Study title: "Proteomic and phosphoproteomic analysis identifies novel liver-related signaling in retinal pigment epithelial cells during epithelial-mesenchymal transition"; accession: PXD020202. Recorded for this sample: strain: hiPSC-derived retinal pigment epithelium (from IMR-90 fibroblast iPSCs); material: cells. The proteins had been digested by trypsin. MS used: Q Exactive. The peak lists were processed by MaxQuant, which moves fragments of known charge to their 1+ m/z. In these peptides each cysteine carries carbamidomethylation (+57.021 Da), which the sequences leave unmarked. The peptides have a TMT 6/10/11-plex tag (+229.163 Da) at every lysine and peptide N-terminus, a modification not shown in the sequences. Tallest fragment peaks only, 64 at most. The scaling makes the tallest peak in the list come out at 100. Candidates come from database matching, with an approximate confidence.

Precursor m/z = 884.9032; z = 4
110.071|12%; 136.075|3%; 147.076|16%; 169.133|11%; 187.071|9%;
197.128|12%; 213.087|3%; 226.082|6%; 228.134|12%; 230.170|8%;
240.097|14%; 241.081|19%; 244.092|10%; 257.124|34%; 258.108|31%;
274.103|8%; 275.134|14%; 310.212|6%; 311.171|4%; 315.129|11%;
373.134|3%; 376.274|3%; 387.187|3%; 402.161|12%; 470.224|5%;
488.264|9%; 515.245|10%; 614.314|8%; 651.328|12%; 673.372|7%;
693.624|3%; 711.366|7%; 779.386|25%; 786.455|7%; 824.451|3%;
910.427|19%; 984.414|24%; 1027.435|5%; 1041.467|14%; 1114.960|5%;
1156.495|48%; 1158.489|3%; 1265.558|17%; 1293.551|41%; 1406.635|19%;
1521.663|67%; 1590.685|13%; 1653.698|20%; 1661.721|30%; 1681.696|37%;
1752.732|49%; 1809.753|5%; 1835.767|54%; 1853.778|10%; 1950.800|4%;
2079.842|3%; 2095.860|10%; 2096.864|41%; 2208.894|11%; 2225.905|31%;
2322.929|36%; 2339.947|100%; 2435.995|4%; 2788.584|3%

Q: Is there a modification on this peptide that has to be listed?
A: Modifications to report: none.

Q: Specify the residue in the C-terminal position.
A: Residue: glutamine (Q).

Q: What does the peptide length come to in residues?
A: Peptide length = 29 residues.

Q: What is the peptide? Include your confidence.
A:
- GNSYQMMDHLDCATNEENPVISGEQIVQQ | 99%

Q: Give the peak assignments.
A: 110.071 [immonium H]; 136.075 [immonium Y]; 147.076 [y1]; 169.133 [int(PV-CO)]; 187.071 [int(GE)]; 197.128 [int(PV)]; 226.082 [int(NE-H2O)]; 228.134 [int(VQ)]; 230.170 [intact tag]; 244.092 [int(NE)]; 257.124 [y2-H2O]; 258.108 [y2-NH3]; 274.103 [int(SGE)]; 275.134 [y2]; 310.212 [int(PVI)]; 311.171 [int(NPV)]; 315.129 [int(GEQ)]; 373.134 [int(NEE)]; 387.187 [int(ISGE)]; 402.161 [int(SGEQ)]; 488.264 [b3]; 651.328 [b4]; 779.386 [b5]; 910.427 [b6]; 984.414 [b15++]; 1041.467 [b7]; 1156.495 [b8]; 1265.558 [a9]; 1293.551 [b9]; 1406.635 [b10]; 1521.663 [b11]; 1653.698 [a12]; 1681.696 [b12]; 1752.732 [b13]; 1835.767 [b14-H2O]; 1853.778 [b14]; 1950.800 [b15-NH3]; 2079.842 [b16-NH3]; 2096.864 [b16]; 2208.894 [b17-NH3]; 2225.905 [b17]; 2322.929 [b18-NH3]; 2339.947 [b18]

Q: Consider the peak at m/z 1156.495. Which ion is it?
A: The ion b8 accounts for m/z 1156.495: the first 8 residues (GNSYQMMD), charge 1+.

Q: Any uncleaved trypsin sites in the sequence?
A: There are none.

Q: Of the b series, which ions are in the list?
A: b3, b4, b5, b6, b7, b8, b9, b10, b11, b12, b13, b14, b15, b16, b17 and b18.

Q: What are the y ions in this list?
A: y1 and y2.